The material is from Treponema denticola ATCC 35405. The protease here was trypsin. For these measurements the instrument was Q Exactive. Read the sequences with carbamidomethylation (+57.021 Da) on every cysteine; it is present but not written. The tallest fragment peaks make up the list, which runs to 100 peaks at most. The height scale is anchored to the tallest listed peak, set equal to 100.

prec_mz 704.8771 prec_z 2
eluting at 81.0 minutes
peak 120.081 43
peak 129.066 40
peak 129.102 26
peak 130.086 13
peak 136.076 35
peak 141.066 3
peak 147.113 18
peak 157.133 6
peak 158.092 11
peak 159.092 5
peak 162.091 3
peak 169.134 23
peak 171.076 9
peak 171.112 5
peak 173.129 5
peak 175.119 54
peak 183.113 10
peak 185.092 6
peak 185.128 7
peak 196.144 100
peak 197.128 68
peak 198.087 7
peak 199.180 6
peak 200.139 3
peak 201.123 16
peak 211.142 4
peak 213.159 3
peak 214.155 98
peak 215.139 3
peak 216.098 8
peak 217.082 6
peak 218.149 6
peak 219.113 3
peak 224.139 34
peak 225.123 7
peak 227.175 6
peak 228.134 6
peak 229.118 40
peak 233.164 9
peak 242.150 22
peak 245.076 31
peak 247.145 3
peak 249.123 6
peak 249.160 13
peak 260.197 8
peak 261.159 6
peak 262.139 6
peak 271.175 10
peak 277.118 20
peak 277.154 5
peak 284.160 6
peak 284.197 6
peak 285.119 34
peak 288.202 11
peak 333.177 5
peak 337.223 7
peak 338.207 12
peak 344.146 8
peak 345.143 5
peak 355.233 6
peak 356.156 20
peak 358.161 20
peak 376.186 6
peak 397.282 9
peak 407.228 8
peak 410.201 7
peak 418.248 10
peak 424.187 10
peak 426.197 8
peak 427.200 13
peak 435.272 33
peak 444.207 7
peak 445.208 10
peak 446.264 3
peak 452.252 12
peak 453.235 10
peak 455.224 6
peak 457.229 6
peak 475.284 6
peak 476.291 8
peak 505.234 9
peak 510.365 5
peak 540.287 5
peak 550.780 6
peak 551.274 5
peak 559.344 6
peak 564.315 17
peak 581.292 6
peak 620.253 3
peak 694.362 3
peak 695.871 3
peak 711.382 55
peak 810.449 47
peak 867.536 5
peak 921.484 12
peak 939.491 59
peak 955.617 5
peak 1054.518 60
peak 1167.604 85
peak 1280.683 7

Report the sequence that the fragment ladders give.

The precursor m/z of 704.8771 at charge 2+ translates to a neutral mass of 1407.740 Da.

y series from the C-terminal end, starting value H2O + H+ (19.018):
y1 175.119: +156.101 = R
y2 288.202: +113.083 = L/I
y3 435.272: +147.070 = F
y4 564.315: +129.043 = E
y5 711.382: +147.067 = F
y6 810.449: +99.067 = V
y7 939.491: +129.042 = E
y8 1054.518: +115.027 = D
y9 1167.604: +113.086 = L/I
y10 1280.683: +113.079 = L/I
Interval from the last y ion to the full peptide (MH+): 128.06 = Q

b ladder, starting at 1.007 for a proton, read from the N-terminus:
b2 242.150: +241.143 = a gap consistent with L/I + Q
b3 355.233: +113.083 = L/I

The matched peptide reads QILDEVFEFIR and has a calculated mass of 1407.740 Da. Note that the steps do not separate L from I.

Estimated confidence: 0.99
Annotation: 120.081 imm F, 158.092 y1-NH3, 175.119 y1, 199.180 int. IL-CO, 201.123 int. LD-CO, 214.155 a2, 217.082 int. DE-CO, 224.139 b2-H2O, 225.123 b2-NH3, 227.175 int. IL, 229.118 int. LD, 233.164 int. FI-CO, 242.150 b2, 245.076 int. DE, 247.145 int. VF, 249.123 int. FE-CO, 261.159 int. FI, 271.175 y2-NH3, 277.118 int. FE, 288.202 y2, 337.223 b3-H2O, 338.207 b3-NH3, 344.146 int. DEV, 355.233 b3, 358.161 int. LDE, 376.186 int. EVF, 418.248 y3-NH3, 424.187 int. FEF, 435.272 y3, 452.252 b4-H2O, 453.235 b4-NH3, 457.229 int. LDEV, 564.315 y4, 581.292 b5-H2O, 694.362 y5-NH3, 695.871 p-H2O²⁺, 711.382 y5, 810.449 y6, 921.484 y7-H2O, 939.491 y7, 1054.518 y8, 1167.604 y9, 1280.683 y10